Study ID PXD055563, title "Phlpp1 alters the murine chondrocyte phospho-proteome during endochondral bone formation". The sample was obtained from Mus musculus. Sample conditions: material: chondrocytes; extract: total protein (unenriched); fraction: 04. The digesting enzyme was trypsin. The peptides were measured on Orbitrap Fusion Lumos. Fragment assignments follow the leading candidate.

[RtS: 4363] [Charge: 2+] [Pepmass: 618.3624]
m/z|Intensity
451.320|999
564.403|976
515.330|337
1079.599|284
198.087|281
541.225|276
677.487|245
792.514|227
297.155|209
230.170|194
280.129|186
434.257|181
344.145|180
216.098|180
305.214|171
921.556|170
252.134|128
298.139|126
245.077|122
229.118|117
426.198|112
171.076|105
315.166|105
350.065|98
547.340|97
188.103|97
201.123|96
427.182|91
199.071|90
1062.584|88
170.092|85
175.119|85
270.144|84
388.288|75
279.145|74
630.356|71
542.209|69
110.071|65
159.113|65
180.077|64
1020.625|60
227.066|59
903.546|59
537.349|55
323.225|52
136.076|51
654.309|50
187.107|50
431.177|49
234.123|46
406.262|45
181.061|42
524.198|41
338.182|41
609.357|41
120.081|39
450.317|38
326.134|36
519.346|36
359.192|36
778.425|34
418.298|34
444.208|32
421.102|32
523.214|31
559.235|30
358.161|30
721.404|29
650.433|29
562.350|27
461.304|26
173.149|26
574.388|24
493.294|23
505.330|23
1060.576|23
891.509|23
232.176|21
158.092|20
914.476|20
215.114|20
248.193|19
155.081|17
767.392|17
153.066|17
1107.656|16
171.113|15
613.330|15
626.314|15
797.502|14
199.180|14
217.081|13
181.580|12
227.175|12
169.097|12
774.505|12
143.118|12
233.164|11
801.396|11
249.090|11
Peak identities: y1 +K(tmtpro) = 451.320, y2 +L = 564.403, y3 +I = 677.487, y4 +D = 792.514, y5 +E = 921.556, y6 +V = 1020.625, y7 +S = 1107.656, b2 +QS = 216.098, b3 +V = 315.166, b4 +E = 444.208, b5 +D = 559.235, y4-18 = 774.505, y5-18 = 903.546, b2-18 = 198.087, b2-17 = 199.071, b3-18 = 297.155, b3-17 = 298.139, b4-18 = 426.198, b4-17 = 427.182, b5-18 = 541.225, b5-17 = 542.209, b6-18 = 654.309, b7-18 = 767.392, a2 = 188.103, parent-18^2 = 609.357, internal SV-28 = 159.113, internal SV-18 = 169.097, internal SV = 187.107, internal IL-28 = 199.180, internal VE-28 = 201.123, internal ED-28 = 217.081, internal ED-18 = 227.066, internal IL = 227.175, internal VE = 229.118, internal ED = 245.077, internal VED-18 = 326.134, internal VED = 344.145, internal EDI = 358.161, internal SVED = 431.177, whole tag = 305.214
Proposed sequence: QSVEDILK(tmtpro) (prob. 0.99)
Modified residues: a TMTpro tag on K8
Formula: C48[13C]7H95N11[15N]2O18
Calculated mass: 1234.7094 Da
Explained intensity: 62%
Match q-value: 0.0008
Precursor neutral mass: 1234.710 Da